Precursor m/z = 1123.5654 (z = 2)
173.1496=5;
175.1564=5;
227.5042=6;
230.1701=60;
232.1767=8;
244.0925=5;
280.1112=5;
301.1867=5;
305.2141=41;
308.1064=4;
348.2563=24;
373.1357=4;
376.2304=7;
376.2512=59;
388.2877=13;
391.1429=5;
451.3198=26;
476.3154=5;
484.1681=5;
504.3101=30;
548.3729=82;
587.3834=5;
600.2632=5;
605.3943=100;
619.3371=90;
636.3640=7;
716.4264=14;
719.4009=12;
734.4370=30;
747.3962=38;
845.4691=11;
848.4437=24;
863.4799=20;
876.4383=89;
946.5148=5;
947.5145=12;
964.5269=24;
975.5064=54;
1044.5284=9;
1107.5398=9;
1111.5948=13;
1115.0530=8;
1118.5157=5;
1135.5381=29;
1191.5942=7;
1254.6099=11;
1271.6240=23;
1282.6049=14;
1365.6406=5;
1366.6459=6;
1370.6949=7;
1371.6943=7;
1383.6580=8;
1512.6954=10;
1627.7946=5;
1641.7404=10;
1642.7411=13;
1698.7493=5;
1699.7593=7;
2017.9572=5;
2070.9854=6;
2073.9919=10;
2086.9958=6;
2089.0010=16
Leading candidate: [TMTpro]-AQDQEVC[Carbamidomethyl]FTEEGPK[TMTpro] - 0.99
PTMs: a TMTpro tag on the N-terminus, carbamidomethylation on C7 and a TMTpro tag on K14
Monoisotopic mass: 2245.1182 Da
Precursor mass error: -0.9 ppm
Explained intensity: 84%
Protein: Alpha-fetoprotein (Afp, P02772)
Location: 581-594
Peak annotations: y1 451.3198, y2 548.3729, y3 605.3943, y4 734.4370, y5 863.4799, y6 964.5269, y7 1111.5948, y8 1271.6240, y9 1370.6949, y11 1627.7946, b1 376.2512, b2 504.3101, b3 619.3371, b4 747.3962, b5 876.4383, b6 975.5064, b7 1135.5381, b8 1282.6049, b9 1383.6580, b10 1512.6954, b11 1641.7404, b12 1698.7493, y3-H2O 587.3834, y4-H2O 716.4264, y5-H2O 845.4691, y6-H2O 946.5148, y8-NH3 1254.6099, b7-NH3 1118.5157, b9-H2O 1365.6406, a1 348.2563, a2 476.3154, a4 719.4009, a5 848.4437, a6 947.5145, a7 1107.5398, prec-NH3++ 1115.0530, int QD 244.0925, int C[Carbamidomethyl]F-CO 280.1112, int C[Carbamidomethyl]F 308.1064, int DQE 373.1357, intact tag 305.2141, b9-H2O 13C 1366.6459, y9 13C 1371.6943, b11 13C 1642.7411, b12 13C 1699.7593

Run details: Species sampled: Mus musculus. Recorded for this sample: strain: C57BL/6J; material: embryonic heart ventricle; time: embryonic day 15.5; multiplexed genotypes: wild type and homozygous Actn2 p.Met228Thr (6 each). The digestion used trypsin. The instrument was Q Exactive HF.